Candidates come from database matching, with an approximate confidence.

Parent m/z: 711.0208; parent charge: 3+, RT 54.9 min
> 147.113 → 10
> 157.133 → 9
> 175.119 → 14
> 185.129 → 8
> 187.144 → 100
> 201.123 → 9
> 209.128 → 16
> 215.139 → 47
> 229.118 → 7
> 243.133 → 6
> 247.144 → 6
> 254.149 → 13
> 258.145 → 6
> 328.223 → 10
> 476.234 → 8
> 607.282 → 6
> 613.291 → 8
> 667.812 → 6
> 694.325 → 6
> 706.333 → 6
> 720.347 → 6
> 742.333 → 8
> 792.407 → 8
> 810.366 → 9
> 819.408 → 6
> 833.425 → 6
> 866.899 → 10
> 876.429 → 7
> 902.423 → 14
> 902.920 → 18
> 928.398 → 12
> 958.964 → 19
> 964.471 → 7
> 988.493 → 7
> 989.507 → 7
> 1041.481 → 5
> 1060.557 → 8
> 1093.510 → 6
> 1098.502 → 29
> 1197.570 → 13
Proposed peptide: TLLALGC[+125.0477]HVGIADEHAEEK
Confidence in the match: high
Calculated monoisotopic mass: 2130.0416 Da; Share of listed intensity explained: 71%; Bond coverage: 13 of 18; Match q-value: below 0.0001; Source protein: Ryanodine receptor 2 (Ryr2, B0LPN4); Location: 935-953; Species: Rattus norvegicus; Measured neutral mass: 2130.041 Da
Ion assignments:
> 147.113 → 10 = y1
> 157.133 → 9 = internal LA-CO
> 175.119 → 14 = unassigned
> 185.129 → 8 = internal LA
> 187.144 → 100 = a2
> 201.123 → 9 = unassigned
> 209.128 → 16 = unassigned
> 215.139 → 47 = b2
> 229.118 → 7 = unassigned
> 243.133 → 6 = unassigned
> 247.144 → 6 = unassigned
> 254.149 → 13 = unassigned
> 258.145 → 6 = y2-H2O
> 328.223 → 10 = b3
> 476.234 → 8 = y4
> 607.282 → 6 = unassigned
> 613.291 → 8 = y5
> 667.812 → 6 = y12++
> 694.325 → 6 = unassigned
> 706.333 → 6 = unassigned
> 720.347 → 6 = unassigned
> 742.333 → 8 = y6
> 792.407 → 8 = unassigned
> 810.366 → 9 = y14++
> 819.408 → 6 = b15-H2O++
> 833.425 → 6 = unassigned
> 866.899 → 10 = y15++
> 876.429 → 7 = unassigned
> 902.423 → 14 = y16++
> 902.920 → 18 = y16++ M+1
> 928.398 → 12 = y8
> 958.964 → 19 = y17++
> 964.471 → 7 = unassigned
> 988.493 → 7 = unassigned
> 989.507 → 7 = unassigned
> 1041.481 → 5 = y9
> 1060.557 → 8 = unassigned
> 1093.510 → 6 = unassigned
> 1098.502 → 29 = y10
> 1197.570 → 13 = y11

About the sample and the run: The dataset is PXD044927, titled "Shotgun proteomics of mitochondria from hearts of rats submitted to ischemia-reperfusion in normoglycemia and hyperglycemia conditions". The sample comes from Rattus norvegicus. Study of how hyperglycemia affects heart sensitivity to ischemia-reperfusion. Isolated rat hearts were perfused ex vivo with normoglycemic or hyperglycemic Krebs-Henseleit buffer and submitted to ischemia-reperfusion, and cardiac mitochondria were analysed by label-free shotgun proteomics. The sample: material: cardiac mitochondria; treatment: ex vivo ischemia-reperfusion; medium: hyperglycemic Krebs-Henseleit buffer. The digest was prepared with trypsin. MS instrument: Q Exactive HF.